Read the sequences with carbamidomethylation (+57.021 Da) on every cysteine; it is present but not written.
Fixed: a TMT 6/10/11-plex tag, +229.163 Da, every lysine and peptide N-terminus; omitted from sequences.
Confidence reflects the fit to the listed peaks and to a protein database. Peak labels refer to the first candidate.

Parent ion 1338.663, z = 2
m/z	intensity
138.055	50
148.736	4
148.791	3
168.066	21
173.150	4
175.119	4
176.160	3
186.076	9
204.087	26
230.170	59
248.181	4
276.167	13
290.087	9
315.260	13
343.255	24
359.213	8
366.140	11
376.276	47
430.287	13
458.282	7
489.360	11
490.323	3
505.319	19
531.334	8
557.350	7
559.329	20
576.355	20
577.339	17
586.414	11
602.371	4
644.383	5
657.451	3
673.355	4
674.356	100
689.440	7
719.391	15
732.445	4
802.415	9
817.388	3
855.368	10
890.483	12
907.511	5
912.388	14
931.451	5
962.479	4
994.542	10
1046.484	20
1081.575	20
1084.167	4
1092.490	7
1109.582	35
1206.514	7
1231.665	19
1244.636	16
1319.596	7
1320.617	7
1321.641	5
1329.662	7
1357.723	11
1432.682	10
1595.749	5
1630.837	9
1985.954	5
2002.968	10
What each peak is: y1 376.276, y2 505.319, y3 576.355, y4 689.440, y5 907.511, y6 994.542, y7 1081.575, y8 1244.636, y9 1357.723, y11 1630.837, y14 2002.968, b1 343.255, b2 430.287, b3 559.329, b4 674.356, b5 802.415, b6 931.451, b7 1046.484, b8 1206.514, b9 1319.596, b10 1432.682, b11 1595.749, y5-NH3 890.483, y14-NH3 1985.954, a1 315.260, a3 531.334, p-H2O++ 1329.662, tag ion 230.170
Peptide matches:
#1 LSEDQEDCILYSSW[Dioxidation]LAEK (prob. 0.90)
Monoisotopic mass: 2675.3042 Da; Backbone bonds with an ion: 17 of 17; Protein: Murinoglobulin-1 (Mug1, P28665); Protein's organism: Mus musculus; Observed mass: 2675.311 Da; Residues whose order the peaks leave open: none

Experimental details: Species sampled: Mus musculus. Conditions of this sample: strain: NOD; fraction: HiRIEF fraction 02. Proteolysis: trypsin. These are HCD spectra acquired on Q Exactive HF.